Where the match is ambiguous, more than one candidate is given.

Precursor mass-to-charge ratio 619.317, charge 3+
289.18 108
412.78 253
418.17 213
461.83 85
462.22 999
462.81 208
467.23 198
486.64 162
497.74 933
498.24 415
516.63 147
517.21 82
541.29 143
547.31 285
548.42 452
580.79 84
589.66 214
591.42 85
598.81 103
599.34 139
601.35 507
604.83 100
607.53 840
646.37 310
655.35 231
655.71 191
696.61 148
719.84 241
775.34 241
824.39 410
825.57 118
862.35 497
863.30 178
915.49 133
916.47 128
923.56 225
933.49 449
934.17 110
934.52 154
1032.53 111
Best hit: (tmtpro)-YVEQVASDLEENR
Match confidence: 0.99
Calculated mass: 1854.9284 Da; Organism: Streptomyces formicae
Peak assignments:
289.18 108 y(2)
412.78 253 n/a
418.17 213 y(3)
461.83 85 n/a
462.22 999 n/a
462.81 208 n/a
467.23 198 y(8)^2
486.64 162 n/a
497.74 933 b(6)^2
498.24 415 n/a
516.63 147 y(9)^2
517.21 82 n/a
541.29 143 b(7)^2
547.31 285 y(4)
548.42 452 n/a
580.79 84 y(10)^2
589.66 214 n/a
591.42 85 n/a
598.81 103 b(8)^2
599.34 139 n/a
601.35 507 n/a
604.83 100 n/a
607.53 840 n/a
646.37 310 b(9)-18^2
655.35 231 b(9)^2
655.71 191 n/a
696.61 148 n/a
719.84 241 b(10)^2
775.34 241 y(6)
824.39 410 b(4)
825.57 118 b(4) isotope
862.35 497 y(7)
863.30 178 y(7) isotope
915.49 133 n/a
916.47 128 n/a
923.56 225 b(5)
933.49 449 y(8)
934.17 110 n/a
934.52 154 n/a
1032.53 111 y(9)

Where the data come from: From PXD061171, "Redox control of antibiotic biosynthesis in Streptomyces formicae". The biological source of the sample is Streptomyces formicae. Experimental condition: material: whole-cell biomass; medium: SFM agar; time: 5 days growth. The protein sample was treated with trypsin for digestion. For these measurements the instrument was Orbitrap Eclipse and fragmentation was done by CID. Fragment tolerance: 0.5 m/z.